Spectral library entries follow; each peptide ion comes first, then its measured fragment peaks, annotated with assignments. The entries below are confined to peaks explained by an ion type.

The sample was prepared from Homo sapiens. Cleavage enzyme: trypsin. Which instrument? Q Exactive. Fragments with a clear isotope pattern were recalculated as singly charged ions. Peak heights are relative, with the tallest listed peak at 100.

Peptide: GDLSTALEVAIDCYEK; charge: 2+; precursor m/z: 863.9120
129.102 24 y1-H2O+
136.076 100 immonium Y
147.113 52 y1+
185.129 10 int(AL)
201.123 42 int(LS)
229.117 18 int(DL)
243.135 14 int(LE)
258.143 16 a3+
286.140 43 b3+
439.216 19 y3+
542.228 56 y4+
657.250 35 y5+
770.335 35 y6+
841.368 25 y7+
940.438 65 y8+
1069.485 62 y9+
1182.570 97 y10+
P(correct): 0.99